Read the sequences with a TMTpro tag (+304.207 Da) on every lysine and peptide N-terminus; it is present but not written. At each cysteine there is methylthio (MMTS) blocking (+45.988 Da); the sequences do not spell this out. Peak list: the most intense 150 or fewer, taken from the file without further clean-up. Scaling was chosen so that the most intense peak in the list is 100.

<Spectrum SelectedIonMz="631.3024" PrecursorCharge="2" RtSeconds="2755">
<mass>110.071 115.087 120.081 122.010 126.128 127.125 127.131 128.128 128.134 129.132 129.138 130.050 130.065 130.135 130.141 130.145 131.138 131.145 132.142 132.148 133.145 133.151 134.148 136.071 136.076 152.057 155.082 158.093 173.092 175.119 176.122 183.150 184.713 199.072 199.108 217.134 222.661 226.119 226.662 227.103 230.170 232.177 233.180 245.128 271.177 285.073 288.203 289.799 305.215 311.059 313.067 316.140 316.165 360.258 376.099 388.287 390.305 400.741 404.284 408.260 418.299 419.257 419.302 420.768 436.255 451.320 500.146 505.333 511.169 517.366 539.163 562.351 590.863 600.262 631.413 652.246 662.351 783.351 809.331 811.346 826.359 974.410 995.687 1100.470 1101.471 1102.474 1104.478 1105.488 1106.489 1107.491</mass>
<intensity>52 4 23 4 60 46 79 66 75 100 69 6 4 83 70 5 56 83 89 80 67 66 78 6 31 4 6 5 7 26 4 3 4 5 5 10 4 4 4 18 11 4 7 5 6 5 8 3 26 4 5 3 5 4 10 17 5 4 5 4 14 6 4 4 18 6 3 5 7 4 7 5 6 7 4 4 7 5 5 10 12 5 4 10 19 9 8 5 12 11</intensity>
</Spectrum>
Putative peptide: MPECYIR [strong, 95%]
PTMs: only the fixed ones
Error: -6.9 ppm
Backbone bonds with an ion: 5 of 6
From protein: U6 snRNA-associated Sm-like protein LSm4 (LSM4, Q9Y4Z0)
Location: 56-62
Species: Homo sapiens
Residues whose order the peaks leave open: P2-E3
Matched peaks:
126.128 tag reporter
127.125 tag reporter
127.131 tag reporter
128.128 tag reporter
128.134 tag reporter
129.132 tag reporter
129.138 tag reporter
130.135 tag reporter
130.141 tag reporter
130.145 tag reporter
131.138 tag reporter
131.145 tag reporter
132.142 tag reporter
132.148 tag reporter
133.145 tag reporter
133.151 tag reporter
134.148 tag reporter
136.076 Y immonium
158.093 y1-NH3
175.119 y1
176.122 y1 isotope
271.177 y2-NH3
288.203 y2
305.215 intact tag
376.099 internal PEC
408.260 a1
436.255 b1
539.163 internal PECY
600.262 y4
652.246 internal PECYI
662.351 b3
783.351 a4
809.331 y6-NH3
811.346 b4
826.359 y6
974.410 b5

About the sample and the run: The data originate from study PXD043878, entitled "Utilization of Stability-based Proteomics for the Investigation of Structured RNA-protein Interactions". Origin (species): Homo sapiens. Experimental condition: strain: LNCaP; material: nuclear lysate. Digestion: trypsin. The peptide ions were fragmented by HCD; the mass spectrometer was Orbitrap Exploris 480.